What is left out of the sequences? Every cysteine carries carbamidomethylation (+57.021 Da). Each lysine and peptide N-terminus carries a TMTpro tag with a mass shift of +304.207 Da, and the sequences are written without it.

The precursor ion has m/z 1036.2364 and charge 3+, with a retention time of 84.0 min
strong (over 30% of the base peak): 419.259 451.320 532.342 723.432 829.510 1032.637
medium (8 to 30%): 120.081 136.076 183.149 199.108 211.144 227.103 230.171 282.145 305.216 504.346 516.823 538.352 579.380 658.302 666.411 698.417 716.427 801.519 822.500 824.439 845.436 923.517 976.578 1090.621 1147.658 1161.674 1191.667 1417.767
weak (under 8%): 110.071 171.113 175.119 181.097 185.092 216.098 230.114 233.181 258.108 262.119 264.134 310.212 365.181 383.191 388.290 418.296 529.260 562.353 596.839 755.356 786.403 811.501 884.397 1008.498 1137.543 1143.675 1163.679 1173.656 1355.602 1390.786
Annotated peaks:
451.320 → y1+ +K
579.380 → y2+ +Q
666.411 → y3+ +S
723.432 → y4+ +G
822.500 → y5+ +V
1032.637 → y7+ +PL
516.823 → y7++
1161.674 → y8+ +E
1390.786 → y10+ +TQ
419.259 → b1+ +N
532.342 → b2+ +I
716.427 → b4+ +PS
829.510 → b5+ +I
976.578 → b6+ +F
1090.621 → b7+ +N
1191.667 → b8+ +T
1417.767 → b10+ +PE
562.353 → y2-NH3+
1143.675 → y8-H2O+
698.417 → b4-H2O+
811.501 → b5-H2O+
1173.656 → b8-H2O+
504.346 → a2+
801.519 → a5+
1163.679 → a8+
171.113 → internal TP-CO
181.097 → internal TP-H2O
183.149 → internal IP-CO
185.092 → internal PS
199.108 → internal TP
211.144 → internal IP
216.098 → internal NT
227.103 → internal PE
230.114 → internal TQ
258.108 → internal QE
262.119 → internal FN
310.212 → internal PLV
529.260 → internal PTTTQ
658.302 → internal PTTTQE
120.081 → immonium F
305.216 → whole tag
Possible sequences: {"NIPSIFNTPEPTTTQEPLVGSQK": "99%"}
Modified residues: only the fixed ones
Elemental formula: C126[13C]14H226N30[15N]4O44
Theoretical neutral mass: 3105.6843 Da
Precursor error: +1.0 ppm
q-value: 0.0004
Protein's organism: Homo sapiens

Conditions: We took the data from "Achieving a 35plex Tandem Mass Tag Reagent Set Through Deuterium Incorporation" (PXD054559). Source species: Homo sapiens. Sample conditions: material: cells. The digest was prepared with trypsin. Ions fragmented via HCD.